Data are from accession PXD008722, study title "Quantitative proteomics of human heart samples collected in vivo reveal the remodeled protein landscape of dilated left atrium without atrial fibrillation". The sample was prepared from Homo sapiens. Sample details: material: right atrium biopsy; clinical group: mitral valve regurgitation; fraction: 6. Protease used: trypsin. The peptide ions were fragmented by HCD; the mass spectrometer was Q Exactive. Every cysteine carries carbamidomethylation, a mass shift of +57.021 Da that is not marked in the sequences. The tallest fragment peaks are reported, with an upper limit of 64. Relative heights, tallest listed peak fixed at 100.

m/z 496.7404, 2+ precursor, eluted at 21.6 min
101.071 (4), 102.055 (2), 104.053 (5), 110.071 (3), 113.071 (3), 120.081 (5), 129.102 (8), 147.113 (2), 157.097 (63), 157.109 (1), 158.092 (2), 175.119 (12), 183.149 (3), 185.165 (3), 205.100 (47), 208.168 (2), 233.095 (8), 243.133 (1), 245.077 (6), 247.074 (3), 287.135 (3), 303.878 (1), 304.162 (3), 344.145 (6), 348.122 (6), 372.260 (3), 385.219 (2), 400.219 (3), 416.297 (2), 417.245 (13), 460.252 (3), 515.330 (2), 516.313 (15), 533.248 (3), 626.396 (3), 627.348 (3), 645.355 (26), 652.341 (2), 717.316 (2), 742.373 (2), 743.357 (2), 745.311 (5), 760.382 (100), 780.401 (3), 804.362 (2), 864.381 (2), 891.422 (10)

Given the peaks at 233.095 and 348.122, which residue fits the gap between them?
Gap 115.027: aspartate (D), residue mass 115.027.

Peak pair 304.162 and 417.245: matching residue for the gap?
The spacing comes out at 113.083. That corresponds to leucine or isoleucine (L/I), residue mass 113.084.

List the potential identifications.
TMDEVIER
Match confidence: 0.99

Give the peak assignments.
175.119 = y1, 304.162 = y2, 417.245 = y3, 516.313 = y4, 645.355 = y5, 760.382 = y6, 891.422 = y7, 233.095 = b2, 348.122 = b3, 157.109 = y1-H2O, 158.092 = y1-NH3, 287.135 = y2-NH3, 400.219 = y3-NH3, 627.348 = y5-H2O, 742.373 = y6-H2O, 743.357 = y6-NH3, 205.100 = a2, 243.133 = IE internal, 245.077 = DE internal, 247.074 = MD internal, 344.145 = DEV internal, 102.055 = immonium E, 104.053 = immonium M

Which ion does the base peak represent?
The signal at m/z 760.382 is annotated y6: the last 6 residues (DEVIER), charge 1+.

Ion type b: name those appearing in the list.
b2 and b3.

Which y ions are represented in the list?
y1, y2, y3, y4, y5, y6 and y7.